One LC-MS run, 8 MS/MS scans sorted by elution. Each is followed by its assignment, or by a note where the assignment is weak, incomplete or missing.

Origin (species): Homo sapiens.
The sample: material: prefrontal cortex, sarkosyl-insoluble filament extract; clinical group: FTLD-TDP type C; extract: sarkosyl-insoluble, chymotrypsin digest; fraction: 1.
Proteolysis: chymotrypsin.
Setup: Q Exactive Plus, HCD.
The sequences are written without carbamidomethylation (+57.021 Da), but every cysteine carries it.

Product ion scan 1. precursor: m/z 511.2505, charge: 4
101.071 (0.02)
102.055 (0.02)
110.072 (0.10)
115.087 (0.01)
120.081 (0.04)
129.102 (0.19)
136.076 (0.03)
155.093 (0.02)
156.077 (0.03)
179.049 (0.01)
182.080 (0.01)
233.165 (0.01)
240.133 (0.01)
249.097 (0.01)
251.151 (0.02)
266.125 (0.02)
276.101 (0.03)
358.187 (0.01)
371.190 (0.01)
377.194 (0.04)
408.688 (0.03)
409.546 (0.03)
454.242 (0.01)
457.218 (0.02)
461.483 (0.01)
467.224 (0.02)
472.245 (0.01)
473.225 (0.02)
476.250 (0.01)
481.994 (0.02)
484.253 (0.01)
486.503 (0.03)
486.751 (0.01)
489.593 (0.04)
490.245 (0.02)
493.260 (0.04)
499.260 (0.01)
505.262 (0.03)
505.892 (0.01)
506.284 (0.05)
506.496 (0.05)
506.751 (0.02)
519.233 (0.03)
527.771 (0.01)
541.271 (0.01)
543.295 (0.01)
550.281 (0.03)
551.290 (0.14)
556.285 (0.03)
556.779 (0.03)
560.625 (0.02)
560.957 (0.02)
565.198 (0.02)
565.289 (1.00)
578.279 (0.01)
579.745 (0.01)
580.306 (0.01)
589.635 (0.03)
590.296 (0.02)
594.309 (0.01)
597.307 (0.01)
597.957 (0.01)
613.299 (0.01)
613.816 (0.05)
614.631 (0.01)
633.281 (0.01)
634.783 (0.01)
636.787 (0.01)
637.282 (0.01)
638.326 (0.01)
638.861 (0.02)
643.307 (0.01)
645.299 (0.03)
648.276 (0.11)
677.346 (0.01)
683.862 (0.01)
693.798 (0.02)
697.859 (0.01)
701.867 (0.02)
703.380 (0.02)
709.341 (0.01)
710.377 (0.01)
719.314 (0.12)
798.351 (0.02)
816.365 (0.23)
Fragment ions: b(11) 2+ at 565.289, y(7) at 816.365, int. PPAER at 551.290, y(6) at 719.314, y(5) at 648.276, b(12) 2+ at 613.816, b(9) 2+ at 493.260, b(11) 3+ at 377.194, b(12) 3+ at 409.546, b(17) 3+ at 589.635, y(2) at 276.101, y(4) at 519.233, b(11)-NH3 2+ at 556.779, b(11)-H2O 2+ at 556.285, y(7) 2+ at 408.688, y(7)-H2O at 798.351, parent-H2O 4+ at 506.751, b(16) 3+ iso1 at 560.957, imm(E) at 102.055, y(8) 2+ at 457.218, b(16) 3+ at 560.625, b(14) 2+ at 697.859, int. PPAERS at 638.326, int. PAER at 454.242, y(1) at 179.049, b(10) 3+ at 358.187, int. PAERS at 541.271, b(10)-H2O 2+ at 527.771, b(9)-H2O 2+ at 484.253
Best match: GKTSRRPSDSGPPAERSPC
Estimated probability: 0.98
Modified residues: only the fixed ones; Share of listed intensity explained: 63%; Bonds covered: 10 of 18

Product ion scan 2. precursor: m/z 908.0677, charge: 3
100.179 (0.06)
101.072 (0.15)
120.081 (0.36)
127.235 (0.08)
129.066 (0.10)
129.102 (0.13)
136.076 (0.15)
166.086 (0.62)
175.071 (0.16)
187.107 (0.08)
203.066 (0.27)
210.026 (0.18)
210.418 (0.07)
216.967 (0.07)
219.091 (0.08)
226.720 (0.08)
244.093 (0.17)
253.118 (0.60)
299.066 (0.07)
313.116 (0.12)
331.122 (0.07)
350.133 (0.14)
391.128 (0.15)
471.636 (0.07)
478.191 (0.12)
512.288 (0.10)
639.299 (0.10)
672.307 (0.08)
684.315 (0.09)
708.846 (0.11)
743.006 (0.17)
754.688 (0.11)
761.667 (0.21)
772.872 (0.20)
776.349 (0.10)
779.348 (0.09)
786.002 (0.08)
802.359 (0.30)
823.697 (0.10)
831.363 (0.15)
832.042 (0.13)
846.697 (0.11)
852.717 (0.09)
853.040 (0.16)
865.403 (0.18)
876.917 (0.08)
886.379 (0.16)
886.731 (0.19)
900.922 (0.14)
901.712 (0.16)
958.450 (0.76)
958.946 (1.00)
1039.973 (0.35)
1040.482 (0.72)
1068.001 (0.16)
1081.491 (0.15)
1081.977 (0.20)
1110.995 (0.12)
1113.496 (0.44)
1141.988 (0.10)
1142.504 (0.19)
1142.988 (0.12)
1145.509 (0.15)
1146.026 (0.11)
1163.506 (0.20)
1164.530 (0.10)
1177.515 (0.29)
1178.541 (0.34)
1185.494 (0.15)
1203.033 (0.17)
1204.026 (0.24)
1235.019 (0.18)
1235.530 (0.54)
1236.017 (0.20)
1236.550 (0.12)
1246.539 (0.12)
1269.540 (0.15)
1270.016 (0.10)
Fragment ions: b(16) 2+ iso1 at 958.946, b(16) 2+ at 958.450, b(17) 2+ iso1 at 1040.482, y(1) at 166.086, y(2) at 253.118, b(21) 2+ iso1 at 1235.530, b(18) 2+ at 1113.496, imm(F) at 120.081, b(17) 2+ at 1039.973, b(20) 2+ at 1177.515, b(12) 2+ at 772.872, b(14) 2+ at 865.403, b(21) 2+ at 1235.019, int. GAD at 244.093, parent-H2O 3+ at 901.712, imm(Y) at 136.076, imm(Q) at 101.072, int. M[Oxidation]GAD at 391.128, b(22)-H2O 2+ at 1269.540, y(3)-H2O at 350.133, b(15) 2+ at 900.922, y(5)-H2O at 478.191, b(11) 2+ at 708.846, b(19) 2+ at 1141.988, b(22)-NH3 2+ at 1270.016, b(2) at 187.107, int. GADS at 331.122
Best match: VSSEERKERWEQGQADYM[Oxidation]GADSF with an M+1 precursor
Estimated probability: 0.99
Modified residues: oxidation on M18; Share of listed intensity explained: 53%; Bonds covered: 12 of 22

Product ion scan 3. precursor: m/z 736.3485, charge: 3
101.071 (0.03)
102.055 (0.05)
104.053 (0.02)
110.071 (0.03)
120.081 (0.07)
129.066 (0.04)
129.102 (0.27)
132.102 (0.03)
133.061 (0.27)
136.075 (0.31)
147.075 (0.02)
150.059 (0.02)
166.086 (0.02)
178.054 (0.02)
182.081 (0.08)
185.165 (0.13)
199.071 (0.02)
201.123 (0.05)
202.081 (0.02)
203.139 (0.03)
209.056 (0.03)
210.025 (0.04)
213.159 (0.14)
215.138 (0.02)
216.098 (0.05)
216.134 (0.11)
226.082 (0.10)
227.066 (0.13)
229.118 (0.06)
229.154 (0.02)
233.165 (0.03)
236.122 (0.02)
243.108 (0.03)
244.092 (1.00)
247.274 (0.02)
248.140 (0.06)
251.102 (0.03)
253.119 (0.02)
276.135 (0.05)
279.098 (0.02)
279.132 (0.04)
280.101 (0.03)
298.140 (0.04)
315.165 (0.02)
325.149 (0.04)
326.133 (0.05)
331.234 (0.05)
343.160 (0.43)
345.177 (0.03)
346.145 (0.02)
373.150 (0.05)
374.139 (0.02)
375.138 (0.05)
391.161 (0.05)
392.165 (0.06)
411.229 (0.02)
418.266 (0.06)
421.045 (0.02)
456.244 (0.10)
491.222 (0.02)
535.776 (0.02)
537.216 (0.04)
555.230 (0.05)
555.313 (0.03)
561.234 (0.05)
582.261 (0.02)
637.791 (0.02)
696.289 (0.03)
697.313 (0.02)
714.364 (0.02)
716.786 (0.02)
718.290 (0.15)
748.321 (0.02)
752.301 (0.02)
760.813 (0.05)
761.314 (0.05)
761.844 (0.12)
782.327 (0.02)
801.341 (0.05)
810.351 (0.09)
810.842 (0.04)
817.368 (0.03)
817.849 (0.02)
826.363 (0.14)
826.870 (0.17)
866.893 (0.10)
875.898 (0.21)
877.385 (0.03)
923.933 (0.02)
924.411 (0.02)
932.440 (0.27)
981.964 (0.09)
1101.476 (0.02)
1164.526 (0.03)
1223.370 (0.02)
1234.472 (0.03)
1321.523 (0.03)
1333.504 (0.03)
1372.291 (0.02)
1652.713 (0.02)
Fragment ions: b(2) at 244.092, b(3) at 343.160, y(16) 2+ at 932.440, y(15) 2+ at 875.898, y(14) 2+ iso1 at 826.870, int. VL at 213.159, y(14) 2+ at 826.363, b(2)-NH3 at 227.066, int. VL-CO at 185.165, y(13) 2+ at 761.844, int. SK at 216.134, b(4) at 456.244, y(15)-H2O 2+ at 866.893, b(2)-H2O at 226.082, y(4) at 418.266, int. VE at 229.118, y(4)-NH3 2+ at 201.123, a(2) at 216.098, b(3)-NH3 at 326.133, y(3) at 331.234, imm(E) at 102.055, b(3)-H2O at 325.149, y(1) at 132.102, int. ESK at 345.177, imm(Q) at 101.071, b(5) at 555.313, y(2) at 203.139, y(16)-NH3 2+ at 923.933, y(14)-NH3 2+ at 817.849, a(3) at 315.165, imm(M) at 104.053
Best match: DQVLVESDNENRMEESKAL with an M+1 precursor
Estimated probability: 0.99
Modified residues: none; Share of listed intensity explained: 54%; Bonds covered: 9 of 18

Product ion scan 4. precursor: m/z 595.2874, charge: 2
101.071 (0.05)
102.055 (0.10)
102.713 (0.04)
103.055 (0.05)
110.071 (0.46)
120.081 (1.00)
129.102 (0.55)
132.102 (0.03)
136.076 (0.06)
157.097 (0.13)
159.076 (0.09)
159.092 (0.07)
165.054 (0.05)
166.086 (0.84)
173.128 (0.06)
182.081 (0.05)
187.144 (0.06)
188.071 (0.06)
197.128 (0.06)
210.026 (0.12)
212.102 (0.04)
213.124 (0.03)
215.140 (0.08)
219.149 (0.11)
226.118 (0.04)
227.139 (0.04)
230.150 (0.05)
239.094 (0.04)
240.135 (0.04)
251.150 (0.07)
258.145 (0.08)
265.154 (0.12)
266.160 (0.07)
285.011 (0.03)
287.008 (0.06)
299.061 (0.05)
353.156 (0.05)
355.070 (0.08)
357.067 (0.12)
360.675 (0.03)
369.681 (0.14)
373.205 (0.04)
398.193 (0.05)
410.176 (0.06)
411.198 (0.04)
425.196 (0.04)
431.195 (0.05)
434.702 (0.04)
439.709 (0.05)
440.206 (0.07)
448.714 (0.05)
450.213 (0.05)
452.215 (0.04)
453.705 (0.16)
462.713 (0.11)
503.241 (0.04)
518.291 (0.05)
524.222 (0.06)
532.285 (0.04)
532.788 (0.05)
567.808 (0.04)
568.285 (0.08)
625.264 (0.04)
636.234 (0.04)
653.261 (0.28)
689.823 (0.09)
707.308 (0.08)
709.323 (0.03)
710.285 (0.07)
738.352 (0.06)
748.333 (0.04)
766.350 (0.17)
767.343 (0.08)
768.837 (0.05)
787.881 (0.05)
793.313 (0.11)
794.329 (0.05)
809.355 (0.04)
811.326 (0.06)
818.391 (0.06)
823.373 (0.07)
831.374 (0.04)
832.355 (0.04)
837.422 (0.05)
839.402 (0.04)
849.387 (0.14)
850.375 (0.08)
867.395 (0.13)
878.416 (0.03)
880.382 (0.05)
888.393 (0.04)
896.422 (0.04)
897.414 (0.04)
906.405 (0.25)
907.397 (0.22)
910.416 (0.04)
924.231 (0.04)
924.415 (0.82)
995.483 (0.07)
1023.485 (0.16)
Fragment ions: imm(F) at 120.081, y(1) at 166.086, b(10) at 924.415, int. GV-CO at 129.102, imm(H) at 110.071, b(7) at 653.261, b(10)-H2O at 906.405, b(10)-NH3 at 907.397, b(8) at 766.350, b(10)-H2O 2+ at 453.705, b(11) at 1023.485, b(9)-H2O at 849.387, b(9) at 867.395, int. GV at 157.097, y(2) at 265.154, b(10) 2+ at 462.713, imm(E) at 102.055, int. GT at 159.076, b(9)-NH3 at 850.375, int. LT at 215.140, int. TGV at 258.145, a(8) at 738.352, int. LT-H2O at 197.128, b(6) at 524.222, b(5) at 410.176, int. LT-CO at 187.144, b(4) at 353.156, y(5)-H2O at 518.291, b(8)-H2O at 748.333, int. TGV-H2O at 240.135, b(7)-NH3 at 636.234, a(10) at 896.422, b(11)-H2O 2+ at 503.241, b(9)-H2O 2+ at 425.196, a(7) at 625.264, a(9) at 839.402
Best match: GGTHGNELTGVF with an M+1 precursor
Estimated probability: 0.99
Modified residues: none; Share of listed intensity explained: 65%; Bonds covered: 8 of 11

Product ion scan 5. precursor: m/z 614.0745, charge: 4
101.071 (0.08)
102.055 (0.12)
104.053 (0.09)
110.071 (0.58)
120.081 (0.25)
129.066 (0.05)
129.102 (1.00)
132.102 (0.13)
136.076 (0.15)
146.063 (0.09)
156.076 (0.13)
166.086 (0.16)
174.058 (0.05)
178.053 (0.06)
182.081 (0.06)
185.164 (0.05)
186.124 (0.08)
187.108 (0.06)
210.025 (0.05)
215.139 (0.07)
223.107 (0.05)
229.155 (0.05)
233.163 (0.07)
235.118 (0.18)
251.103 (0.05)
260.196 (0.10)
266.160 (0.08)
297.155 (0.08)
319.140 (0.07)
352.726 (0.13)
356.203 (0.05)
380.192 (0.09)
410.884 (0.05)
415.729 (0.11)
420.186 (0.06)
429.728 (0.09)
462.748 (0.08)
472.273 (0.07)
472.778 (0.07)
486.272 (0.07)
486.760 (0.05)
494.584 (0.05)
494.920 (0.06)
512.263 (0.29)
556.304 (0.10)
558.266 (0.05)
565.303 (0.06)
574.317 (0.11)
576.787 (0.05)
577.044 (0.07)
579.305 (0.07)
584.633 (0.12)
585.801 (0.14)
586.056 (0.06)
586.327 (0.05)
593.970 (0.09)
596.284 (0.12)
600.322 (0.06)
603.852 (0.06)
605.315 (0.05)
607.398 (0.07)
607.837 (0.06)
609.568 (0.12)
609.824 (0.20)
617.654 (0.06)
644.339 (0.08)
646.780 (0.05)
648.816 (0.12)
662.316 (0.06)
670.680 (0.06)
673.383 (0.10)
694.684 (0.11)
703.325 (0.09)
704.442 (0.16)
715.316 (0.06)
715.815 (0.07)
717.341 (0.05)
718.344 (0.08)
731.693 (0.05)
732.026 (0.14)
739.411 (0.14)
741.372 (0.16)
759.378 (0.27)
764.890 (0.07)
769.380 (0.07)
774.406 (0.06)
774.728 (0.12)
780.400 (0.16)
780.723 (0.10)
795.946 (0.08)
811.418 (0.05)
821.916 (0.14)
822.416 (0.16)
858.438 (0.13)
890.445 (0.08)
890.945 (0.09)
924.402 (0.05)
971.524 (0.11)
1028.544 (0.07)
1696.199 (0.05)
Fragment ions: imm(H) at 110.071, b(6) at 759.378, parent-NH3 4+ iso1 at 609.824, y(13) 2+ at 741.372, b(14) 2+ iso1 at 822.416, b(19) 3+ iso1 at 732.026, b(14) 2+ at 821.916, b(7) at 858.438, y(1) at 132.102, y(11) 2+ at 648.816, parent-NH3 4+ at 609.568, imm(E) at 102.055, b(8) at 971.524, y(5) at 574.317, y(2) at 260.196, y(5)-H2O at 556.304, y(6) at 673.383, imm(M) at 104.053, b(15) 2+ iso1 at 890.945, b(6) 2+ at 380.192, b(15) 3+ at 593.970, b(7) 2+ at 429.728, b(5) at 644.339, y(8) 2+ at 462.748, b(15) 2+ at 890.445, imm(Q) at 101.071, b(9) at 1028.544, b(13) 2+ at 764.890, b(8) 2+ at 486.272, y(15) 3+ at 565.303, b(20) 3+ at 774.406, y(13) 3+ iso1 at 494.920, y(13) 3+ at 494.584, b(19) 3+ at 731.693
Best match: MKRVEDVLGKGWENHVEGQKL with an M+1 precursor
Estimated probability: 0.99
Modified residues: none; Share of listed intensity explained: 38%; Bonds covered: 12 of 20

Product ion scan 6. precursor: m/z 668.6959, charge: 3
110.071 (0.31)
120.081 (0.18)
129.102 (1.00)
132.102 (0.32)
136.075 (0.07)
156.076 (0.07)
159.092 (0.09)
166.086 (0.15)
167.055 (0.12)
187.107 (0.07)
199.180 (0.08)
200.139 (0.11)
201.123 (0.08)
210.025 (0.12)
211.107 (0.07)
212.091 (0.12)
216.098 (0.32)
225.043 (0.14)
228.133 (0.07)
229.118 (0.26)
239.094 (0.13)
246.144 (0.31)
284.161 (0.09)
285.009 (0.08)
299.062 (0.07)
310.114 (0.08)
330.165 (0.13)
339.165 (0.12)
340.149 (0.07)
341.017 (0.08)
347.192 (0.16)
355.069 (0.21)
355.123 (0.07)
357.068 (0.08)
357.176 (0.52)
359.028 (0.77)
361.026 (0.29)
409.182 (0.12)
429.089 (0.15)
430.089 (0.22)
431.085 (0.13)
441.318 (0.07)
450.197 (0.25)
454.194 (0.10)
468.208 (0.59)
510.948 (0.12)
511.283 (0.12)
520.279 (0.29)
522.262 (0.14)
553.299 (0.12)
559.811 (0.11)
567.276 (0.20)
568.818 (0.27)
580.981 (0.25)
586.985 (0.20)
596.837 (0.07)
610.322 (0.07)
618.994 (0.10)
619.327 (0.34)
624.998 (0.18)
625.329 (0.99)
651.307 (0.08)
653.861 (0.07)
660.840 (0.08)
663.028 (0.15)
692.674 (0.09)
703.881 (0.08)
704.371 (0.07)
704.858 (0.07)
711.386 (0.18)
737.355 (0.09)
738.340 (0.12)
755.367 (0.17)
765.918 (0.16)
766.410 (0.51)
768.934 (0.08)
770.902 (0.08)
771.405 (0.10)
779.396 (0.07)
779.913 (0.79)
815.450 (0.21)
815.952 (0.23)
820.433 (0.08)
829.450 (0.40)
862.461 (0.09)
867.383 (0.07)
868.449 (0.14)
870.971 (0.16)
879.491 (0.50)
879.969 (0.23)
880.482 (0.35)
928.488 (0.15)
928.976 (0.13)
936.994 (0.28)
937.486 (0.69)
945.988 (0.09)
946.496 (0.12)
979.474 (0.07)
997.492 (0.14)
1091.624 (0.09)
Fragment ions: b(14) 2+ at 779.913, y(17)-NH3 2+ at 937.486, b(4) at 468.208, b(3) at 357.176, b(7) at 766.410, b(8) at 879.491, b(15) 2+ at 829.450, y(1) at 132.102, int. TN at 216.098, y(2) at 246.144, imm(H) at 110.071, b(17) 2+ at 936.994, b(10) 2+ at 568.818, y(2)-NH3 at 229.118, b(4)-H2O at 450.197, y(15)-H2O 2+ iso1 at 815.952, b(16) 2+ at 879.969, y(15)-H2O 2+ at 815.450, b(5) at 567.276, b(13) 2+ at 711.386, y(7) at 755.367, b(16)-H2O 2+ at 870.971, y(3) at 347.192, b(17)-NH3 2+ at 928.488, y(8) at 868.449, y(9) at 997.492, y(3)-NH3 at 330.165, b(3)-H2O at 339.165, y(7)-NH3 at 738.340, int. GDHV at 409.182, b(10)-H2O 2+ at 559.811, a(2) at 200.139, int. NEQ[Ammonia-loss]V at 454.194, b(14)-NH3 2+ at 771.405, b(8)-NH3 at 862.461, y(7)-H2O at 737.355, int. GDH at 310.114, b(14)-H2O 2+ at 770.902, y(14) 2+ at 768.934, int. VT at 201.123, b(2) at 228.133, int. NEQ[Ammonia-loss] at 355.123, y(9)-H2O at 979.474, int. KAIK at 441.318, b(3)-NH3 at 340.149, b(2)-NH3 at 211.107
Best match: LNEQ[Ammonia-loss]VKAIKELGDHVTNL
Estimated probability: 0.75

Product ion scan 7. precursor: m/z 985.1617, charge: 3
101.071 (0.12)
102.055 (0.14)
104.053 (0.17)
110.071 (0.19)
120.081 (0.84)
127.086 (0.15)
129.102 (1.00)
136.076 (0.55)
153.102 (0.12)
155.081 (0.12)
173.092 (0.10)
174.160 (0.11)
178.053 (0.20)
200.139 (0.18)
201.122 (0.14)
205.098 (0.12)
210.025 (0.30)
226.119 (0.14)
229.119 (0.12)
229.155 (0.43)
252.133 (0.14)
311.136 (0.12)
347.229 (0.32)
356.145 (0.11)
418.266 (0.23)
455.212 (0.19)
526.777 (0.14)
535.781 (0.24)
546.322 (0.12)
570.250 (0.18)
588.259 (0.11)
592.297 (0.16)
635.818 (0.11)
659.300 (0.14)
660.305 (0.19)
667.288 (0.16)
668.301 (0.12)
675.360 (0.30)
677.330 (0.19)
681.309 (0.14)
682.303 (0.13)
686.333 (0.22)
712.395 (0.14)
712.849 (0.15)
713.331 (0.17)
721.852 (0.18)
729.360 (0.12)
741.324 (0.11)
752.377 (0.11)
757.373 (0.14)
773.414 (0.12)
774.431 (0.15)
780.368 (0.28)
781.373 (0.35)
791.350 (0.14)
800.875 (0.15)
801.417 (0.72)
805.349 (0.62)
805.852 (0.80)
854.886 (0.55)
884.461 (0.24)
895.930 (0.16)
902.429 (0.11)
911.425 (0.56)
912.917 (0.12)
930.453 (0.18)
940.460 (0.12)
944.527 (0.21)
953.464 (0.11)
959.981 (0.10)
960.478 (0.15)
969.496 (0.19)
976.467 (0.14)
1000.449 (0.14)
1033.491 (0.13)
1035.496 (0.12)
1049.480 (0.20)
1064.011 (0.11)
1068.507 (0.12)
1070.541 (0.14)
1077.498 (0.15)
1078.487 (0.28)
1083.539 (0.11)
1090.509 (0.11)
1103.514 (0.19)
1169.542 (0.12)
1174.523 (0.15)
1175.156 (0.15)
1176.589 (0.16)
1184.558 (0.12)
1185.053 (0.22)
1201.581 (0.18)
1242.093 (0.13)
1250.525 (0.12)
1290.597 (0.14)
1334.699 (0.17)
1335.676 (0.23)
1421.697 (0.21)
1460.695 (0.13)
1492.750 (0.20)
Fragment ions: b(8) at 801.417, y(3) at 347.229, y(6) at 675.360, b(11) 2+ at 535.781, y(4) at 418.266, b(14)-H2O 2+ at 686.333, y(14) at 1421.697, y(9) at 944.527, y(15) at 1492.750, y(23)-NH3 2+ at 1103.514, b(10) at 969.496, b(15)-H2O 2+ at 721.852, b(20)-H2O 2+ at 930.453, b(12) at 1201.581, y(13) at 1334.699, imm(M) at 104.053, b(12)-H2O 2+ at 592.297, b(17)-H2O 2+ at 800.875, y(7) at 774.431, imm(E) at 102.055, b(11) at 1070.541, b(16)-H2O 2+ at 757.373, b(3)-H2O at 226.119, b(11)-H2O 2+ at 526.777, y(2)-H2O at 201.122, b(22) 2+ at 1033.491, b(15) at 1460.695, imm(Q) at 101.071, y(16)-H2O 2+ at 773.414, b(12)-NH3 at 1184.558, y(5) at 546.322, b(13)-H2O 2+ at 635.818
Best match: SVGRQTTAPATMSTAASGTTMGLVEQAKSL with an M+1 precursor
Estimated probability: 0.90
Modified residues: none; Share of listed intensity explained: 29%; Bonds covered: 14 of 29

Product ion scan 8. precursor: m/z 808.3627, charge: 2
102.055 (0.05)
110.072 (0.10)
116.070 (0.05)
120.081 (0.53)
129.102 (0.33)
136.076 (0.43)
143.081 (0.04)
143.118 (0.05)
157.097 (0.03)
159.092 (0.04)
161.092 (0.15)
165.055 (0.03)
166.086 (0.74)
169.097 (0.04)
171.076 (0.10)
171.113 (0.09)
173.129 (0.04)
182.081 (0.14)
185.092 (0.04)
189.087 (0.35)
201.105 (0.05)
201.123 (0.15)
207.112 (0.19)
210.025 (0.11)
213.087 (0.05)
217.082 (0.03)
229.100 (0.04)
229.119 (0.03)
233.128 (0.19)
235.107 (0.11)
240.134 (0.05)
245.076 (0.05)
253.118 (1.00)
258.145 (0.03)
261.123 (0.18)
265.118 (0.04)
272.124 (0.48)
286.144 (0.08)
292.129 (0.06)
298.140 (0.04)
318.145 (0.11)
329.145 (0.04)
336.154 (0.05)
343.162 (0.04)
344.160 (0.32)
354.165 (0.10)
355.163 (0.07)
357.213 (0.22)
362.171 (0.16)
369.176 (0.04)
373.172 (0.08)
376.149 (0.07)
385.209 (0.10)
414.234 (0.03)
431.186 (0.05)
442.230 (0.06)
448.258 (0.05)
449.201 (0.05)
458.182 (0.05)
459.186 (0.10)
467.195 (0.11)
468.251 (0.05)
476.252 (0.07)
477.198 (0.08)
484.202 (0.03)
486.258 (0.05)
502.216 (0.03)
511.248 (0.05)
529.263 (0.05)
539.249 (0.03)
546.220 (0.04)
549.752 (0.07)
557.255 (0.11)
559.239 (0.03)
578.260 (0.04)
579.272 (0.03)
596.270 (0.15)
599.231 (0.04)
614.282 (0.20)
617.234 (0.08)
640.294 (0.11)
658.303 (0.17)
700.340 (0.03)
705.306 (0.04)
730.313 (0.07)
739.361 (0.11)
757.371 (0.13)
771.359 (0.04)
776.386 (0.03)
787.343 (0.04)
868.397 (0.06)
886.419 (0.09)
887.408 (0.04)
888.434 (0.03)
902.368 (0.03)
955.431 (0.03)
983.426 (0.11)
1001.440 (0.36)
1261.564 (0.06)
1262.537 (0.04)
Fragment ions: y(2) at 253.118, y(1) at 166.086, imm(F) at 120.081, b(3) at 272.124, imm(Y) at 136.076, b(10) at 1001.440, int. TS at 189.087, a(2) at 129.102, int. PYT-H2O at 344.160, a(4) at 357.213, y(5) at 614.282, int. PY-CO at 233.128, int. PY at 261.123, b(7) at 658.303, int. PYT at 362.171, int. TV at 201.123, y(5)-H2O at 596.270, int. TS-CO at 161.092, b(8) at 757.371, b(7)-H2O at 640.294, b(8)-H2O at 739.361, b(10)-H2O at 983.426, b(6) at 557.255, y(2)-H2O at 235.107, int. TS-H2O at 171.076, b(4) at 385.209, y(3) at 354.165, b(9) at 886.419, int. IG at 171.113, int. DPYT at 477.198, int. GDTV at 373.172, int. DPY at 376.149, b(12) at 1261.564, b(5) at 442.230, b(9)-H2O at 868.397, int. IG-CO at 143.118, a(6) at 529.263, imm(E) at 102.055, y(3)-H2O at 336.154, int. PYTS at 449.201, int. ED at 245.076, int. DP at 213.087, int. YT at 265.118, int. TV-CO at 173.129, int. DP-CO at 185.092, int. GDIG at 343.162, a(5) at 414.234, b(2) at 157.097, int. DI at 229.119, b(6)-H2O at 539.249, int. DT at 217.082
Best match: VGDIGDTVEDPYTSF with an M+1 precursor
Estimated probability: 0.99
Modified residues: none; Share of listed intensity explained: 75%; Bonds covered: 12 of 14